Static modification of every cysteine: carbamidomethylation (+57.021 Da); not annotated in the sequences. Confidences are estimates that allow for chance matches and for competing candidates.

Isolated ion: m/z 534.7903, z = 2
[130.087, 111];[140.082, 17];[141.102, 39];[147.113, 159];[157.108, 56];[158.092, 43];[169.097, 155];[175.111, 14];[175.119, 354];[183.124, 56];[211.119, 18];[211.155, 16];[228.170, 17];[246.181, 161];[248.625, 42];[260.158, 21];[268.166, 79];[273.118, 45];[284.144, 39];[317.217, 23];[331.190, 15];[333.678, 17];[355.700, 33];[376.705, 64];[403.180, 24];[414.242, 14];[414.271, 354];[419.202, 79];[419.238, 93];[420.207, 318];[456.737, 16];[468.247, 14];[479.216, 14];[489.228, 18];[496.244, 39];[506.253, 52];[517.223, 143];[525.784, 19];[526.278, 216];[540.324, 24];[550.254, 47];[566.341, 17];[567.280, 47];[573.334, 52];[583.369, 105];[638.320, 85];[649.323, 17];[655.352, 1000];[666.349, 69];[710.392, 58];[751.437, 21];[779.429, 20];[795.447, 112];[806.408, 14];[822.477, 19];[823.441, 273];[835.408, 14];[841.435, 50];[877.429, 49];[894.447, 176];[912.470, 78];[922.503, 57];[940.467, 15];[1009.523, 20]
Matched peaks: 157.108 -> y(1)-H2O, 158.092 -> y(1)-NH3, 175.119 -> y(1), 211.119 -> b(2)-NH3, 248.625 -> b(4) 2+, 273.118 -> y(2)-NH3, 284.144 -> b(5) 2+, 331.190 -> a(3), 333.678 -> b(6) 2+, 355.700 -> y(6) 2+, 456.737 -> y(8) 2+, 468.247 -> a(4), 479.216 -> b(4)-NH3, 496.244 -> b(4), 525.784 -> p-H2O 2+, 526.278 -> p-NH3 2+, 550.254 -> b(5)-NH3, 567.280 -> b(5), 573.334 -> y(5), 649.323 -> b(6)-NH3, 666.349 -> b(6), 710.392 -> y(6), 751.437 -> a(7), 779.429 -> b(7), 841.435 -> y(7), 877.429 -> b(8)-NH3, 912.470 -> y(8)
Candidate peptides: {"RAMHAVIDR": "99%"}
Molecular formula: C44H77N17O12S; Theoretical neutral mass: 1067.5658 Da; Error: +0.2 ppm; Explained intensity: 27%; Neutral mass: 1067.566 Da; Specificity: one end was not made by the enzyme; Order not fixed by the main ion series: none

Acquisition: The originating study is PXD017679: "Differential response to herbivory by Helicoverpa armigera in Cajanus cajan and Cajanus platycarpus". Organism of origin: Cajanus cajan. The sample: material: leaf. Proteins were proteolysed with trypsin. Data acquired on Q Exactive HF.